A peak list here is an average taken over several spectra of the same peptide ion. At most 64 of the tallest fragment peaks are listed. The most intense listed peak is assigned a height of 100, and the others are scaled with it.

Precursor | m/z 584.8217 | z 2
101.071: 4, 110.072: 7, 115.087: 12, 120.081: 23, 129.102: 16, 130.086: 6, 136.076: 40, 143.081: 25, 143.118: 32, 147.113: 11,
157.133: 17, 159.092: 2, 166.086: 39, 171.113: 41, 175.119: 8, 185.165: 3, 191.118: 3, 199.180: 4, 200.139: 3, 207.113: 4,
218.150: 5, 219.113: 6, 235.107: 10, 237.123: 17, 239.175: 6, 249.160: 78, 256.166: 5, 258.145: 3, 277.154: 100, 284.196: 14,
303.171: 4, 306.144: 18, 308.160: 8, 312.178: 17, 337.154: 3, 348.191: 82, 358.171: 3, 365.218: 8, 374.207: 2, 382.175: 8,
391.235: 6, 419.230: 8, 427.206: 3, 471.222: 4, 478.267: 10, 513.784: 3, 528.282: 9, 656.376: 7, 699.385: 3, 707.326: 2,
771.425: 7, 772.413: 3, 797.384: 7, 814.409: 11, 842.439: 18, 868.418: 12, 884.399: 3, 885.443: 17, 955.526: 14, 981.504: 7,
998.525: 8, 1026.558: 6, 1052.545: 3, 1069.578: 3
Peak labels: 147.113 y1+ +K, 218.150 y2+ +A, 365.218 y3+ +F, 528.282 y4+ +Y, 699.385 y5+ +K[Carbamyl], 814.409 y6+ +D, 885.443 y7+ +A, 998.525 y8+ +L, 171.113 b2+ +VA, 284.196 b3+ +L, 129.102 y1-H2O+, 130.086 y1-NH3+, 200.139 y2-H2O+, 348.191 y3-NH3+, 797.384 y6-NH3+, 868.418 y7-NH3+, 981.504 y8-NH3+, 1052.545 y9-NH3+, 312.178 b6-H2O++, 143.118 a2+, 191.118 FA-CO internal, 219.113 FA internal, 256.166 ALA internal, 358.171 ADK[Carbamyl] internal, 382.175 YFA internal, 120.081 imm(F), 136.076 imm(Y)
Top hit: VALADK[Carbamyl]YFAK
Assignment confidence: 99%
Modified residues: carbamylation on K6; Molecular formula: C55H85N13O15; Explained intensity: 46%; Backbone bonds with an ion: 8 of 9; Protein's organism: Escherichia coli

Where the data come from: The origin of the sample is Escherichia coli. Fragmentation type: HCD.